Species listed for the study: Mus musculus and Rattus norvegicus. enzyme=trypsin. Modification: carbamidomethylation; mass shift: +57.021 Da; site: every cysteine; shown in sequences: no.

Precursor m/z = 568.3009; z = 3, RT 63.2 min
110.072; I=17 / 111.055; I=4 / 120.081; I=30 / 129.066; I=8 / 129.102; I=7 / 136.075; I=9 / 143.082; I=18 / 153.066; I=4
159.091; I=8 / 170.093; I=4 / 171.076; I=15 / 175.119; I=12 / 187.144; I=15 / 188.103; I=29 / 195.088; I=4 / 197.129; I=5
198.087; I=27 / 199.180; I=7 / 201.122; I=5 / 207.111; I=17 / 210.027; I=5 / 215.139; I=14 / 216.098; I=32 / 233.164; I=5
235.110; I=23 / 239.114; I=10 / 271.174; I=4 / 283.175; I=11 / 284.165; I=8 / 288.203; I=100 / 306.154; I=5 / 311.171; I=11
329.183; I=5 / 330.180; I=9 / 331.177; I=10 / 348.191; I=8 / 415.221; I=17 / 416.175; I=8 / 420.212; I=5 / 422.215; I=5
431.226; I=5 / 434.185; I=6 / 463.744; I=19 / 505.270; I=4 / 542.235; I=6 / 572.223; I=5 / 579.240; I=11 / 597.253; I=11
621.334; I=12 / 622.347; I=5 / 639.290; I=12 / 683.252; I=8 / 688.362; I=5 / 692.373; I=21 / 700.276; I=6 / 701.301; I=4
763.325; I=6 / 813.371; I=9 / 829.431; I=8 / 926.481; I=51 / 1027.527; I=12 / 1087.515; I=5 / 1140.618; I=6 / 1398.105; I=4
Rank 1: NTISFITPHAFADLR (firm)
Precursor error: -1.8 ppm
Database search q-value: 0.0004
Peak assignments: [(175.119, "y1 +R"), (288.203, "y2 +L"), (621.334, "y5 +FAD"), (311.171, "y5^2+"), (692.373, "y6 +A"), (829.431, "y7 +H"), (415.221, "y7^2+"), (926.481, "y8 +P"), (463.744, "y8^2+"), (1027.527, "y9 +T"), (1140.618, "y10 +I"), (216.098, "b2 +NT"), (329.183, "b3 +I"), (271.174, "y2-NH3"), (505.270, "y9-H2O^2+"), (198.087, "b2-H2O"), (188.103, "a2"), (187.144, "internal TI-CO"), (197.129, "internal TI-H2O"), (201.122, "internal IS"), (215.139, "internal TI"), (235.110, "internal SF"), (306.154, "internal PHA"), (330.180, "internal ISF-H2O"), (348.191, "internal ISF"), (639.290, "internal PHAFAD"), (110.072, "immonium H"), (120.081, "immonium F")]